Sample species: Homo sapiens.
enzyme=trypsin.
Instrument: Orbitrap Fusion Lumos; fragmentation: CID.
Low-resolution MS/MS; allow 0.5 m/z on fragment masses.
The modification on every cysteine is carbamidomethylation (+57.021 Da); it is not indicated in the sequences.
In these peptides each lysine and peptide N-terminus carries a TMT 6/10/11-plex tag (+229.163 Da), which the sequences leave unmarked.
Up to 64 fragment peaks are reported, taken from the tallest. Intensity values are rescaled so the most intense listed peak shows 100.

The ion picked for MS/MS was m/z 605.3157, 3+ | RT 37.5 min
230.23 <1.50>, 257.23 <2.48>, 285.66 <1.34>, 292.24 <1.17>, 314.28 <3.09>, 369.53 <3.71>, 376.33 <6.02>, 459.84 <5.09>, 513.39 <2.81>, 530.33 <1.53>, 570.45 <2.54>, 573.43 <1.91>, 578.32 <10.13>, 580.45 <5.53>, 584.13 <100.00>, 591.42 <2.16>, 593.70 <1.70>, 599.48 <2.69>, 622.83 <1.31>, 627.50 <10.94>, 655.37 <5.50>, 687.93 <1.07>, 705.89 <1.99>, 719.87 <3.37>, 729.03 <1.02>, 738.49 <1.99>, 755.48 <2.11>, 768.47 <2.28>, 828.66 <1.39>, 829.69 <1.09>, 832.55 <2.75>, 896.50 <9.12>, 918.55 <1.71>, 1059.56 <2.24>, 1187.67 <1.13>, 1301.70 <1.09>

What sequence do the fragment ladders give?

Charge 3+ and m/z 605.3157 put the neutral mass of the precursor at 1812.925 Da.

y-ion series, C-terminus onward, starting at 19.018 (water plus a proton):
y1 376.33: +357.31 = K(+229.16)
y2 513.39: +137.06 = H
y3 570.45: +57.06 = G
y4 627.50: +57.05 = G
y5 755.48: +127.98 = Q
y6 918.55: +163.07 = Y
Going from the last y ion to the whole peptide (MH+): 895.38 = a gap of unknown composition

The b ions, taken from the N-terminus, build up from a proton (1.007):
b ion 655.37: +654.36 = a gap of unknown composition
b ion 768.47: +113.10 = L/I
b ion 896.50: +128.03 = Q
b ion 1059.56: +163.06 = Y
b ion 1187.67: +128.11 = Q
b ion 1301.70: +114.03 = a mass that would fit N, or G + G
Taking water and the last b ion from MH+ leaves 494.22 = perhaps H + K(+229.16) (order unknown)

Partial sequence: <654.36>LQYQGGHK. Leu and Ile weigh the same, so both are written L.

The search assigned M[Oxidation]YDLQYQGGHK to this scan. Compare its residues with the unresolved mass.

Gap 654.36 -> [TMT6plex]-M[Oxidation]YD (654.289)
Its calculated mass is 1812.923 Da, and the precursor gives 1812.925.

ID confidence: 0.99
What each peak is:
y2^2+: 257.23
y4^2+: 314.28
y1: 376.33
y6^2+: 459.84
y2: 513.39
y3: 570.45
y8^2+: 580.45
precursor-18^3+: 599.48
y4: 627.50
b3: 655.37
b10^2+: 719.87
y5: 755.48
b4: 768.47
b5: 896.50
y6: 918.55
b6: 1059.56
b7: 1187.67
b9: 1301.70